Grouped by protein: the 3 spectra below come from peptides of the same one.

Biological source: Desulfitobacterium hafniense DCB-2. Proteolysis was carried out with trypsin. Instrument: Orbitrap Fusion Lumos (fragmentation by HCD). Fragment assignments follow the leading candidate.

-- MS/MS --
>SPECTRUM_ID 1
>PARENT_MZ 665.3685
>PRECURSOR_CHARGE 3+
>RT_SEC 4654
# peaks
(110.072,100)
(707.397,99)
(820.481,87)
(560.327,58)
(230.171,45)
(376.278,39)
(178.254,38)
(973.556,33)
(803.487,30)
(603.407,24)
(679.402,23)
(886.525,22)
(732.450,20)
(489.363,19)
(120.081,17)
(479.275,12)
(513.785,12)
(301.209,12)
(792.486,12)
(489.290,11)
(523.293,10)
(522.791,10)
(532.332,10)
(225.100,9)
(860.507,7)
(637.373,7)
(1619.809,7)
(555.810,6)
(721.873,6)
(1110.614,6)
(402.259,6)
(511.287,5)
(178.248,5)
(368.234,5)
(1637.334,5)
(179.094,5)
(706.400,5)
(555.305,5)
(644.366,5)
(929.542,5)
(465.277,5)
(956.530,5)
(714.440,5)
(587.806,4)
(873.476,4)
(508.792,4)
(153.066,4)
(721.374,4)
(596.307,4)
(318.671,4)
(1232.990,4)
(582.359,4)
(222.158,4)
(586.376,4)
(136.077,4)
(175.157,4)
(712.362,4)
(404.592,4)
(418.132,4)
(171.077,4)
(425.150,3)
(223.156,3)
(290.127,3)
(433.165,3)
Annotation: y1 376.278, y2 489.363, y3 603.407, y4 732.450, y5 803.487, y8(2+) 587.806, b1 301.209, b2 402.259, b3 489.290, b4 560.327, b5 707.397, b6 820.481, b7(2+) 479.275, b8(2+) 522.791, b9(2+) 596.307, y3-NH3 586.376, y4-H2O 714.440, y6-CH4SO 886.525, y7-CH4SO 973.556, y8-CH4SO 1110.614, y8-CH4SO(2+) 555.810, b8-H2O(2+) 513.785, a4 532.332, a5 679.402, a6 792.486, int. HS 225.100, imm. H 110.072, imm. F 120.081, tag ion 230.171, b8(2+) 13C 523.293
Putative IDs:
1. [+229.1629]-ATSAFLHSM[+15.9949]AENLK[+229.1629] (prob. 0.99)

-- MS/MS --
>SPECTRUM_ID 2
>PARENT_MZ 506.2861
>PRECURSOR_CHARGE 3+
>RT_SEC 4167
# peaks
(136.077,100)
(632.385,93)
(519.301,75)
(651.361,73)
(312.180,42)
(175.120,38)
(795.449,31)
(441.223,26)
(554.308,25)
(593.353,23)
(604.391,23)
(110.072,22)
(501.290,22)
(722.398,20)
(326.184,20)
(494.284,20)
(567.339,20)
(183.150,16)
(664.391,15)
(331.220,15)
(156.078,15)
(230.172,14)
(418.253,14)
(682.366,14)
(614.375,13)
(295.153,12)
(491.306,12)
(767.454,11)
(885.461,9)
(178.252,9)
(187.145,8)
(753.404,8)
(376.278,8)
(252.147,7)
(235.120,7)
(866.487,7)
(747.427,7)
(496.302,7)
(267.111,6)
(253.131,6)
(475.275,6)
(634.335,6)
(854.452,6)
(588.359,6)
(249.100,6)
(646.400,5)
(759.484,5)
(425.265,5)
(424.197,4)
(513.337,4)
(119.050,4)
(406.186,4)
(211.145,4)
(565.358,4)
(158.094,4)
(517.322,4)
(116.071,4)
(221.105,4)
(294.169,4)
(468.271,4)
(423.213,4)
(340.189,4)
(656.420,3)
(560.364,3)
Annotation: y1 175.120, y2 312.180, y3 441.223, y4 554.308, y5 651.361, y5(2+) 326.184, y6 722.398, y7 885.461, b1 331.220, b2 418.253, b3 519.301, b4 632.385, b5 795.449, b6 866.487, y1-NH3 158.094, y2-H2O 294.169, y2-NH3 295.153, y3-H2O 423.213, y3-NH3 424.197, y5-NH3 634.335, b3-H2O 501.290, b4-H2O 614.375, a3 491.306, a4 604.391, a5 767.454, int. PI-CO 183.150, int. PI 211.145, int. EH-H2O 249.100, int. EH 267.111, int. PIE 340.189, imm. H 110.072, imm. Y 136.077, tag ion 230.172
Putative IDs:
1. [+229.1629]-TSTLYAPIEHR (prob. 0.99)

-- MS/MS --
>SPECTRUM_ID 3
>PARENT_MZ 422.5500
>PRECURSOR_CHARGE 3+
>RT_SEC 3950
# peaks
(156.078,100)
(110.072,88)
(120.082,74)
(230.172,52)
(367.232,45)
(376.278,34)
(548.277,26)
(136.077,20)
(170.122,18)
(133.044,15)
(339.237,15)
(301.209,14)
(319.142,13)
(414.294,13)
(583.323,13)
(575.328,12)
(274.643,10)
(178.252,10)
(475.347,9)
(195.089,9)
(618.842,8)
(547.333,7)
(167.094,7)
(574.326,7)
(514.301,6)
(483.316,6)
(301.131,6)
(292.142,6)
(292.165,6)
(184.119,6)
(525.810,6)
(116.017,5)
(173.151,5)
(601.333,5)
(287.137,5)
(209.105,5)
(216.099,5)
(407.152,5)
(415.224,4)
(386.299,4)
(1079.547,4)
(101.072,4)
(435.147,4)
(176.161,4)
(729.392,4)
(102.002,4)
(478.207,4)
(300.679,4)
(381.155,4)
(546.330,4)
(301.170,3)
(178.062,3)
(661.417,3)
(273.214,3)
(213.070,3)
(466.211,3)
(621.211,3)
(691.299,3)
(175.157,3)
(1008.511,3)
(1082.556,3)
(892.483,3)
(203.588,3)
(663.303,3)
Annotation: y1 156.078, y2 319.142, y3 466.211, b1 367.232, b1(2+) 184.119, b2 514.301, b3 601.333, b3(2+) 301.170, b4 729.392, y2-H2O 301.131, b3-H2O 583.323, b3-H2O(2+) 292.165, a1 339.237, int. SQ 216.099, int. SQA 287.137, imm. Q 101.072, imm. H 110.072, imm. F 120.082, imm. Y 136.077, tag ion 230.172
Putative IDs:
1. [+229.1629]-HFSQAFYH (prob. 0.99)

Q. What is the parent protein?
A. Sigma54 specific transcriptional regulator, Fis family (Dhaf_1361, B8G299).

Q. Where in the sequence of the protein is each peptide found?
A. HFSQAFYH (240-247), ATSAFLHSMAENLK (260-273), TSTLYAPIEHR (363-373).

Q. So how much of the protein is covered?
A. 4% (33 of 744 residues).